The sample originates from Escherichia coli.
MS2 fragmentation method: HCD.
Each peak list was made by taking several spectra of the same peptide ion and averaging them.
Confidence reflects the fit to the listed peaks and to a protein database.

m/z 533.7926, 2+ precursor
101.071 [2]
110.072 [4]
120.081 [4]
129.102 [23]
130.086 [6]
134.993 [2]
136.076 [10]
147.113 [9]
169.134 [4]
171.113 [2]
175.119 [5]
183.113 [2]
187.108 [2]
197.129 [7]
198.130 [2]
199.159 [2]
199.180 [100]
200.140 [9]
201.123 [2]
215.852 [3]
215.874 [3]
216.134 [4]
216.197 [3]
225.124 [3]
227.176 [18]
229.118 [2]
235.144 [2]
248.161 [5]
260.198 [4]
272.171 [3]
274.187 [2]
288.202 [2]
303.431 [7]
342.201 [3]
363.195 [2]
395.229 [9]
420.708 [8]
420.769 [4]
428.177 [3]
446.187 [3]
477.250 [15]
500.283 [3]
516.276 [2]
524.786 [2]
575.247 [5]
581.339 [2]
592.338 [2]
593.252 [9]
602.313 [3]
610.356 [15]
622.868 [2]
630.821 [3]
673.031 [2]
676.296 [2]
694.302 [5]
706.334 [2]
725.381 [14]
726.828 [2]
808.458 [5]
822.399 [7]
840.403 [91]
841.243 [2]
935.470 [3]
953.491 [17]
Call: LIDDSKFTK
Posterior probability: 99%
Molecular formula: C48H79N11O16
Matched intensity: 72%
Cleavages seen: 7 of 8
Assignments: immonium F 120.081 | y1-H2O 129.102 | y1-NH3 130.086 | y1 147.113 | a2 199.180 | int ID-CO 201.123 | int SK 216.134 | b2 227.176 | int ID 229.118 | y2 248.161 | b3 342.201 | y6^2 363.195 | y3 395.229 | y7^2 420.708 | int DDSK 446.187 | y8^2 477.250 | precursor-H2O^2 524.786 | y5 610.356 | y6 725.381 | y7-H2O 822.399 | y7 840.403 | y8 953.491